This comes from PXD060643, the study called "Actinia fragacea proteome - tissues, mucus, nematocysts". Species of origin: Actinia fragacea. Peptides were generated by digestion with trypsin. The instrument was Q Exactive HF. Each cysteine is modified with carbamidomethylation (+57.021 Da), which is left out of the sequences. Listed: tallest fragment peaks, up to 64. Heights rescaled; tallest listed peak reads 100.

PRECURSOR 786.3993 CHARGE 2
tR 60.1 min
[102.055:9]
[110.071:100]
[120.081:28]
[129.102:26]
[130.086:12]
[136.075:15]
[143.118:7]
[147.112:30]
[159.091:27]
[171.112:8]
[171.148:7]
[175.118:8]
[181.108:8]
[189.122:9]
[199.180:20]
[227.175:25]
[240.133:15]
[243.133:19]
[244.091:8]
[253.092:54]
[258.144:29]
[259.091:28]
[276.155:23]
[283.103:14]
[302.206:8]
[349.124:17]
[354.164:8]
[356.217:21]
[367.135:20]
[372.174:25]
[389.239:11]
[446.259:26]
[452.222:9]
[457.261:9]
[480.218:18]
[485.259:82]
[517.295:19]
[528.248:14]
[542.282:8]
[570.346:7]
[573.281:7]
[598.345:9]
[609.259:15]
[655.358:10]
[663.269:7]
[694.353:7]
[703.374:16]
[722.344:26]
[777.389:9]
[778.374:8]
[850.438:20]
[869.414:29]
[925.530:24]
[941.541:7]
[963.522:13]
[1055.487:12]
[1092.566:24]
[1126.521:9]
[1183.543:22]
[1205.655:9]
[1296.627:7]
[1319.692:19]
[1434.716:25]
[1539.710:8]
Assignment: HDNIEIFWAGIEK, high, 99%
Mods: none | Elemental formula: C73H106N18O21 | Matched intensity: 67% | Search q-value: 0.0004 | Peptide ends: one end was not made by the enzyme | Order taken from the database: none
Ions assigned: 147.112: y1; 276.155: y2; 389.239: y3; 446.259: y4; 517.295: y5; 703.374: y6; 850.438: y7; 963.522: y8; 1092.566: y9; 1205.655: y10; 1319.692: y11; 1434.716: y12; 253.092: b2; 367.135: b3; 480.218: b4; 609.259: b5; 722.344: b6; 869.414: b7; 1055.487: b8; 528.248: b8(2+); 1126.521: b9; 1183.543: b10; 1296.627: b11; 129.102: y1-18; 130.086: y1-17; 258.144: y2-18; 349.124: b3-18; 452.222: a4; 694.353: a6; 777.389: p-18(2+); 143.118: GI-28 internal; 171.112: GI internal; 243.133: IE internal; 356.217: IEI internal; 102.055: Imm-E; 110.071: Imm-H; 120.081: Imm-F; 159.091: Imm-W